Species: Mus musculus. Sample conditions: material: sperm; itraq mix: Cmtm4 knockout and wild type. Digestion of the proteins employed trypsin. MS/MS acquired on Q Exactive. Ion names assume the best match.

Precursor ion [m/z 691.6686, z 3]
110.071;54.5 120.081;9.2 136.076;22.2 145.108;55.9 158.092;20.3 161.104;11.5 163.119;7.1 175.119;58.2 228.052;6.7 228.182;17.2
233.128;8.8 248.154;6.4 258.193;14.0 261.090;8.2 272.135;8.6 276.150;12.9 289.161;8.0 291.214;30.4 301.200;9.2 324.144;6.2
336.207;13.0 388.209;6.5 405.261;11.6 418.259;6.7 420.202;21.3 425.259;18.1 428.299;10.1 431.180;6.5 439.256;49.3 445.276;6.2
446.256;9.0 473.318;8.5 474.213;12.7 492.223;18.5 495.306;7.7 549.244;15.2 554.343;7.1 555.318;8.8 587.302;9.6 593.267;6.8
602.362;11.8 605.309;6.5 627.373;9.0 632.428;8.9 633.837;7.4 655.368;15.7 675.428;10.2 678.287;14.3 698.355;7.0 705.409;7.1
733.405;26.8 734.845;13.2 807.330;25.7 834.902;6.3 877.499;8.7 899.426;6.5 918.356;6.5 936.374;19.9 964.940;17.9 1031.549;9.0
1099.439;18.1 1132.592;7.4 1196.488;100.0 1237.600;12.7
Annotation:
175.119: y(1) +R
289.161: y(3) +GG
420.202: y(4) +M
549.244: y(5) +E
678.287: y(6) +E
807.330: y(7) +E
936.374: y(8) +E
1099.439: y(9) +Y
1196.488: y(10) +P
734.845: y(11)^2+ +K(itraq4)
834.902: y(13)^2+ +SL
899.426: y(14)^2+ +E
276.150: b(1) +(itraq4)-M
492.223: b(3) +ES
605.309: b(4) +L
877.499: b(5) +K(itraq4)
439.256: b(5)^2+
633.837: b(8)^2+ +PYE
698.355: b(9)^2+ +E
158.092: y(1)-17
272.135: y(3)-17
918.356: y(8)-18
474.213: b(3)-18
587.302: b(4)-18
248.154: a(1)
261.090: internal-EM
473.318: internal-SLK(itraq4)
602.362: internal-ESLK(itraq4)
136.076: imm Y
145.108: tag ion
Peptide call: (itraq4)-MESLK(itraq4)PYEEEEMGGR, 99%
PTMs: an iTRAQ 4-plex tag on the N-terminus and an iTRAQ 4-plex tag on K5
Elemental formula: C82[13C]6H141N21[15N]2O30S2
Error: +2.0 ppm
Intensity explained: 58%
Source protein: Spermatogenesis-associated protein 32 (Spata32, Q8C5V0)
Residues: 99-113
Organism: Mus musculus
Order not fixed by the main ion series: none